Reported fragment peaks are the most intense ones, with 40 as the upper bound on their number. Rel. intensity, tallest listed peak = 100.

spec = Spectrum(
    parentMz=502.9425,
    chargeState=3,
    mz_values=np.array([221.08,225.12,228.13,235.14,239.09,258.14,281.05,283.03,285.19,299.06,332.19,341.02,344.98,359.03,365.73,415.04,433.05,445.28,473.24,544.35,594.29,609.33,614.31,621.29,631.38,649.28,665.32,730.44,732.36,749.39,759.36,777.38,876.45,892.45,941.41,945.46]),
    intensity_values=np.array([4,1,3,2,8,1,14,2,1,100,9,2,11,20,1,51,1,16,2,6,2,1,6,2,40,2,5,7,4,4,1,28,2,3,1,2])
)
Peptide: (cam)-VKAEEYVSVLGQK
ID confidence: weak, 40%
Close rivals: VK(cam)AEEYVSVLGQK, very weak, 20%; VKAEE(cam)YVSVLGQK, very weak, 5%; VKAE(cam)EYVSVLGQK, very weak, 5%
Precursor neutral mass: 1505.806 Da
What each peak is, assuming the first:
258.14 y2-17
285.19 b2
332.19 y3
365.73 y7^2
445.28 y4
473.24 b8-18^2
544.35 y5
614.31 b5
631.38 y6
730.44 y7
749.39 a6
759.36 b6-18
777.38 b6
876.45 b7
945.46 b8-18

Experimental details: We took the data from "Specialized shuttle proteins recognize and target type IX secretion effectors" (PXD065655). The analysed material came from Flavobacterium johnsoniae. Conditions of this sample: strain: CJ1827 (streptomycin-resistant derivative of ATCC 17061); material: cell lysate; medium: Casitone Yeast Extract (CYE); extract: anti-GFP co-immunoprecipitation after DSSO cross-linking. For digestion, trypsin was used. Tandem mass spectra were obtained on Q Exactive Plus. Note that fragments of known charge are reported as if singly charged.